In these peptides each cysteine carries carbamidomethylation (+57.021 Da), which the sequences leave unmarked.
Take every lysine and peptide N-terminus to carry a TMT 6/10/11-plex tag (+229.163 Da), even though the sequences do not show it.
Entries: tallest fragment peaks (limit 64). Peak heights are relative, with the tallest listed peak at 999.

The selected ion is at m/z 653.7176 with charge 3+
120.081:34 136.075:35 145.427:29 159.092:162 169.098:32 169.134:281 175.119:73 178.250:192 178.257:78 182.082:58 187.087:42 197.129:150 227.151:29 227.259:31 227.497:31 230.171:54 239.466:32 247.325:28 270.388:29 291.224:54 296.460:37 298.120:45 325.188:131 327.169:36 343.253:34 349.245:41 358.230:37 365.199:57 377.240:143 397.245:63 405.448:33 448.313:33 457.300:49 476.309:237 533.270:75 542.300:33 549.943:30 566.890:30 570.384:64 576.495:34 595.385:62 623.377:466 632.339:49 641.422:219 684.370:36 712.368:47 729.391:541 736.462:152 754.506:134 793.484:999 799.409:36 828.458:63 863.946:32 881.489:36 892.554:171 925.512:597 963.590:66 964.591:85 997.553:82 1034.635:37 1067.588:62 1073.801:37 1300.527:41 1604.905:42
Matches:
1) FVFIGVAAPVPVQTER | almost certain
Matched intensity: 69%
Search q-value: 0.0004
From protein: Cupin 2 conserved barrel domain protein (Dhaf_4381, B8FVI4)
Residues: 99-114
Taxon: Desulfitobacterium hafniense
Precursor neutral mass: 1958.131 Da
Residues the ladder does not order: Q13-E15
Identified fragments:
- 120.08: immonium F
- 169.10: internal AP
- 169.13: internal PV-CO
- 175.12: y1
- 197.13: internal PV
- 230.17: intact tag
- 325.19: internal PVQ
- 349.25: a1
- 365.20: y6++
- 377.24: b1
- 448.31: a2
- 476.31: b2
- 533.27: y4
- 595.39: a3
- 623.38: b3
- 632.34: y5
- 712.37: y6-NH3
- 729.39: y6
- 736.46: b4
- 793.48: b5
- 828.46: y7
- 892.55: b6
- 925.51: y8
- 963.59: b7
- 1034.64: b8
- 1067.59: y10

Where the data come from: Sample organism: Desulfitobacterium hafniense DCB-2. Conditions of this sample: strain: DCB-2; material: cells; extract: OFF-Gel peptide fraction; fraction: 04. The protease here was trypsin. Spectra were acquired by HCD fragmentation; the instrument was Orbitrap Fusion Lumos.